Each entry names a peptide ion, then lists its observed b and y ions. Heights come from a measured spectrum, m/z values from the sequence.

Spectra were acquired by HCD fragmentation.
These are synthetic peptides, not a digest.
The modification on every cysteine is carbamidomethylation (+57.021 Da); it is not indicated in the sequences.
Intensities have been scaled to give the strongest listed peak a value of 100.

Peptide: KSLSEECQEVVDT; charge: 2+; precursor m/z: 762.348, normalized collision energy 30
[120.066,17%] y1
[216.134,4%] b2
[235.092,49%] y2
[329.218,8%] b3
[334.161,8%] y3
[416.250,7%] b4
[417.687,3%] b7(2+)
[481.716,18%] b8(2+)
[545.293,12%] b5
[546.237,68%] b9(2+)
[595.772,15%] b10(2+)
[645.306,3%] b11(2+)
[674.336,20%] b6
[834.366,20%] b7
[962.425,28%] b8
[1091.467,100%] b9
[1190.536,84%] b10
[1289.604,32%] b11
[1404.631,3%] b12

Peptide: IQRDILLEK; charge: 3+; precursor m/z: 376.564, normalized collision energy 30
[147.113,54%] y1
[242.150,3%] b2
[257.143,43%] b4(2+)
[276.155,44%] y2
[313.685,7%] b5(2+)
[389.239,40%] y3
[443.771,18%] y7(2+)
[502.324,25%] y4
[507.801,100%] y8(2+)
[513.278,73%] b4
[626.362,76%] b5
[739.446,50%] b6

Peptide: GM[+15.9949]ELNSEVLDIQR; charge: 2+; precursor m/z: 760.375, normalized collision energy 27
[175.119,17%] y1
[205.064,38%] b2
[303.178,21%] y2
[334.107,67%] b3
[416.262,21%] y3
[447.191,24%] b4
[531.289,44%] y4
[561.234,8%] b5
[644.373,47%] y5
[648.266,7%] b6
[743.441,45%] y6
[777.308,3%] b7
[872.484,34%] y7
[876.377,5%] b8
[959.516,71%] y8
[989.461,4%] b9
[1073.559,100%] y9
[1186.643,32%] y10
[1315.685,32%] y11